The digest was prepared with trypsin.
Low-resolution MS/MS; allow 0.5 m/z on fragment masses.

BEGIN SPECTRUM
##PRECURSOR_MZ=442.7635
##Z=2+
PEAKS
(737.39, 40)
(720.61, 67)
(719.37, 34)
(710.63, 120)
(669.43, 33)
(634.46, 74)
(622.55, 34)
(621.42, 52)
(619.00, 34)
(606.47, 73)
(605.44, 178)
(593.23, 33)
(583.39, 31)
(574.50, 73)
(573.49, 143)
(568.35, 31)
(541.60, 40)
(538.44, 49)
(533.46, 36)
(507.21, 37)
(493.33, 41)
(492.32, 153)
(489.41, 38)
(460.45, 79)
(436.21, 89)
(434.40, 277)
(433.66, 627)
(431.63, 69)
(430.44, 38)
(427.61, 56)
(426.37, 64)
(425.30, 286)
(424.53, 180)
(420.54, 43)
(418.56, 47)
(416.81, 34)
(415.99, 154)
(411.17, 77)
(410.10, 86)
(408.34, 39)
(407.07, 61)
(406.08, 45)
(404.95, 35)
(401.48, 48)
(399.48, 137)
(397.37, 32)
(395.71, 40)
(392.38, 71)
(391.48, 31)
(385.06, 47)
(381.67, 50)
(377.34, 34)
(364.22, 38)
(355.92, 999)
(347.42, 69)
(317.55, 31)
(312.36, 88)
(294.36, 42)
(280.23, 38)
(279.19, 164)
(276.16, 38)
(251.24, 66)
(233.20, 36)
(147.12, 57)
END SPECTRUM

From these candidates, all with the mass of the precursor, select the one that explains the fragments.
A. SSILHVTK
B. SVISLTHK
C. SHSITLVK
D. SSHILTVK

Answer D: SSHILTVK. Matched b and y fragment ions: 7 for A, 3 for B, 6 for C and 10 for D.

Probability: 99%
Peak assignments: b3 (312.36); y3 (347.42); y6++ (355.92); y7++ (399.48); b4 (425.30); b4 13C (426.37); precursor-H2O++ (433.66); y4 (460.45); b5 (538.44); y5 (573.49); y5 13C (574.50); b6-H2O (621.42); y6 (710.63); b7-H2O (720.61)